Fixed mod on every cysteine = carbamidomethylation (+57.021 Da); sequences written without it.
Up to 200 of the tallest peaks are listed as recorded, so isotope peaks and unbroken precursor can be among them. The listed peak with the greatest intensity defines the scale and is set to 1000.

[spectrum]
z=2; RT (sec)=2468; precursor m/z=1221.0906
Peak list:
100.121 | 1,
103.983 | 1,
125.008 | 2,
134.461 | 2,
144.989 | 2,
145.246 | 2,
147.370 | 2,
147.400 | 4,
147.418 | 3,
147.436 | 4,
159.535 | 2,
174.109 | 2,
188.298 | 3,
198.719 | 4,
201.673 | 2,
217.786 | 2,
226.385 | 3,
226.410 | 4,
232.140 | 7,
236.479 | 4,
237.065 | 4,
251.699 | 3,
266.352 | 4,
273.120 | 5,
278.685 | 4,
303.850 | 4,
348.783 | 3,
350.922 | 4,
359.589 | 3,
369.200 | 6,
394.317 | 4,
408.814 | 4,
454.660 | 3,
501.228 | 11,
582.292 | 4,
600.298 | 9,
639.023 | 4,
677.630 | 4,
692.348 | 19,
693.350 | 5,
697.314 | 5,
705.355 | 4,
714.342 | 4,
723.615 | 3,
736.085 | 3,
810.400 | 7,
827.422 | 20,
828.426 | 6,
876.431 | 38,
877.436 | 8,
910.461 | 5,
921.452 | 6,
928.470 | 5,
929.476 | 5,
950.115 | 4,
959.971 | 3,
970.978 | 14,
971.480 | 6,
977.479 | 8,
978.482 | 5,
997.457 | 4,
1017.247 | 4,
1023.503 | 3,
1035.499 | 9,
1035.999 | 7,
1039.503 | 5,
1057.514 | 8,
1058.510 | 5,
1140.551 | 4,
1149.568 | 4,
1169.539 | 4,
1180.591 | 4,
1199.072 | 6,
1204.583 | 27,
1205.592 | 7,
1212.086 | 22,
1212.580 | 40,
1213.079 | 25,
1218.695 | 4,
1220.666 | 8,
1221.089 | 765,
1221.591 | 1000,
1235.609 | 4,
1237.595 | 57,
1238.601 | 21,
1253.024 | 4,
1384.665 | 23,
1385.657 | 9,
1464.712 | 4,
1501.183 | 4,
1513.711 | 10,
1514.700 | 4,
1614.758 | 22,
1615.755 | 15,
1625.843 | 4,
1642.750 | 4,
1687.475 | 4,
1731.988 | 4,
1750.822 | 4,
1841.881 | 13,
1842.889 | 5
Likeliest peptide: SGQVEVNITEFPYTPSPPEHGR
Confidence: 99%
Chemical formula: C108H161N29O36
Calculated monoisotopic mass: 2440.1659 Da
Intensity explained: 92%
Precursor neutral mass: 2440.167 Da
Stretches of unproven order: S1-Q3, P15-S16, P17-E19, G21-R22
Peak labels: 232.140 -> y2; 369.200 -> y3; 692.348 -> y6; 876.431 -> y8; 977.479 -> y9; 1140.551 -> y10; 1237.595 -> y11; 1384.665 -> y12; 1513.711 -> y13; 1614.758 -> y14; 1841.881 -> y16; 921.452 -> y16^2; 970.978 -> y17^2; 1035.499 -> y18^2; 273.120 -> b3; 501.228 -> b5; 600.298 -> b6; 714.342 -> b7; 827.422 -> b8; 928.470 -> b9; 1057.514 -> b10; 1204.583 -> b11; 1464.712 -> b13; 582.292 -> b6-H2O; 697.314 -> b7-NH3; 810.400 -> b8-NH3; 910.461 -> b9-H2O; 1039.503 -> b10-H2O; 1212.086 -> precursor-H2O^2; 1212.580 -> precursor-NH3^2; 1221.089 -> precursor^2; 693.350 -> y6+i; 828.426 -> b8+i; 877.436 -> y8+i; 929.476 -> b9+i; 971.480 -> y17^2+i; 978.482 -> y9+i; 1035.999 -> y18^2+i; 1058.510 -> b10+i; 1205.592 -> b11+i; 1213.079 -> precursor-NH3^2+i; 1221.591 -> precursor^2+i; 1238.601 -> y11+i; 1385.657 -> y12+i; 1615.755 -> y14+i; 1842.889 -> y16+i

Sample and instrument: Sample details: run type: standard. Note that fragmentation was by HCD. No biological sample was used; the peptides were synthesised.